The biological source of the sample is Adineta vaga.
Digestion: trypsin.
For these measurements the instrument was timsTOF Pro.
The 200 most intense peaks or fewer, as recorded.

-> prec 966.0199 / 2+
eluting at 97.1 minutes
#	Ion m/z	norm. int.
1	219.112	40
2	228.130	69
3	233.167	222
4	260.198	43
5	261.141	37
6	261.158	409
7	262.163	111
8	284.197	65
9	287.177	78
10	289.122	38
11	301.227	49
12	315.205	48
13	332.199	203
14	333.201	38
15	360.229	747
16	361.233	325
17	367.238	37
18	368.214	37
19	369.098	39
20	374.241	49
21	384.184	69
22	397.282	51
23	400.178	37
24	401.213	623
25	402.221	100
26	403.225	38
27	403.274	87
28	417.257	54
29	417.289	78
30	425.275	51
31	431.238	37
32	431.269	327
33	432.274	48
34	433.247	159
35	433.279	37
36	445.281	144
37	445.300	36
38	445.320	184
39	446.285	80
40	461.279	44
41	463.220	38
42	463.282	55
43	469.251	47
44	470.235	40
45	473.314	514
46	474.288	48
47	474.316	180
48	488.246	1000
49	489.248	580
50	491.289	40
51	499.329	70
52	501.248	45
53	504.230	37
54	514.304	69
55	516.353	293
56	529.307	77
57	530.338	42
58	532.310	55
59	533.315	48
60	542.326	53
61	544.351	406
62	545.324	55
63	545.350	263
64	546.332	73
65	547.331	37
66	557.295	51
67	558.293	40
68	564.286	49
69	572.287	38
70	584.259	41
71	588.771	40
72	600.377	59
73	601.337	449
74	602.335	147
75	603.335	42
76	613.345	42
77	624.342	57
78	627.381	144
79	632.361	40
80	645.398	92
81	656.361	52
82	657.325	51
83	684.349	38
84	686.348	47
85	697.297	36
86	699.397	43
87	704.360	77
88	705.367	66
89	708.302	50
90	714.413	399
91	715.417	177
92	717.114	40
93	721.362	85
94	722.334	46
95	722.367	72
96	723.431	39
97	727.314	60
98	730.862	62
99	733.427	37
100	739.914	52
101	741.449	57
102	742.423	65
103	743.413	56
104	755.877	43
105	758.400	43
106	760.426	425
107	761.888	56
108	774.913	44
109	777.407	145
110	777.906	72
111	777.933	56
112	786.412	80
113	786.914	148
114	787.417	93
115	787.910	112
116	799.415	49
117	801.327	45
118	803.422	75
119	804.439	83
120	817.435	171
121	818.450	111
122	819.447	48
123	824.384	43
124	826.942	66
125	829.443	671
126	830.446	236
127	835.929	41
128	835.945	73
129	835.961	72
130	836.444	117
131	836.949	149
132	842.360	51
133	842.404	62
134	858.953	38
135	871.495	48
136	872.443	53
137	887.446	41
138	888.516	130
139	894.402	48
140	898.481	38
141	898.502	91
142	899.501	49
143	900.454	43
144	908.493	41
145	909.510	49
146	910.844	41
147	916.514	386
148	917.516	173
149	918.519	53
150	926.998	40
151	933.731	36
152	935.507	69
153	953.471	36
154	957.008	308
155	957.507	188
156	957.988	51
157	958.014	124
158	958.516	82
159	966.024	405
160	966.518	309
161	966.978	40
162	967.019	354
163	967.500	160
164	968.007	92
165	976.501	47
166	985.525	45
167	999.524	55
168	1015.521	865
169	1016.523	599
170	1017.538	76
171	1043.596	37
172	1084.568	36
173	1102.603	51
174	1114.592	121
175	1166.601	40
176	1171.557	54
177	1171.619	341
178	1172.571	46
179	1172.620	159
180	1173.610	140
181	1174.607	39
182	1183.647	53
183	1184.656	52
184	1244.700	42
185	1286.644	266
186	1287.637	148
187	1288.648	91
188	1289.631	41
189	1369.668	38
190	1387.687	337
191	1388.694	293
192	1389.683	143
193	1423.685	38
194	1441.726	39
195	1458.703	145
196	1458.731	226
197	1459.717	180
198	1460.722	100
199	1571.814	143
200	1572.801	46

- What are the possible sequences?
  FLVLATDGVWDLLSPER
ID confidence: 0.99

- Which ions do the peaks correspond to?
  488.25  y(4)
1015.52  y(8)
360.23  b(3)
829.44  y(7)
401.21  y(3)
1016.52  y(8) 13C
489.25  y(4) 13C
473.31  b(4)
601.34  y(5)
760.43  b(7)
261.16  b(2)
544.35  b(5)
966.02  precursor 2+
714.41  y(6)
916.51  b(9)
967.02  precursor 2+ 13C2
1171.62  y(10)
1387.69  y(12)
361.23  b(3) 13C
966.52  precursor 2+ 13C
957.01  precursor-H2O 2+
516.35  a(5)
1388.69  y(12) 13C
1286.64  y(11)
545.35  b(5) 13C
830.45  y(7) 13C
1458.73  y(13)
233.17  a(2)
957.51  precursor-H2O 2+ 13C
445.32  a(4)
474.32  b(4) 13C
715.42  y(6) 13C
917.52  b(9) 13C
817.44  b(8)
1172.62  y(10) 13C
836.95  y(15) 2+ 13C2
1287.64  y(11) 13C
786.91  y(14) 2+ 13C
602.34  y(5) 13C
777.41  y(14)-H2O 2+
627.38  b(6)-H2O
1571.81  y(14)
888.52  a(9)
958.01  precursor-H2O 2+ 13C2
1114.59  y(9)
836.44  y(15) 2+ 13C
262.16  b(2) 13C
402.22  y(3) 13C
787.42  y(14) 2+ 13C2
645.40  b(6)
898.50  b(9)-H2O
1288.65  y(11) 13C2
721.36  y(13)-NH3 2+
958.52  precursor-H2O 2+ 13C3
786.41  y(14) 2+
835.95  y(15) 2+
777.91  y(14)-H2O 2+ 13C
384.18  y(3)-NH3
826.94  y(15)-H2O 2+
284.20  internal VLA
742.42  b(7)-H2O
918.52  b(9) 13C2
1102.60  b(10)
397.28  internal LVLA
899.50  b(9)-H2O 13C
603.34  y(5) 13C2
470.24  y(4)-H2O
403.23  y(3) 13C2
1369.67  y(12)-H2O
1084.57  b(10)-H2O

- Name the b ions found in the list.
  b2, b3, b4, b5, b6, b7, b8, b9 and b10.

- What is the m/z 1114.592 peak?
  Identity of m/z 1114.592: y(9) - the last 9 residues (VWDLLSPER), charge 1+.

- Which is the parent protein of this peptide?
  PPM-type phosphatase domain-containing protein (EDS130_LOCUS19997, A0A814P5R0, Adineta ricciae), residues 420 to 436; it is shared, with other genes numbering 1.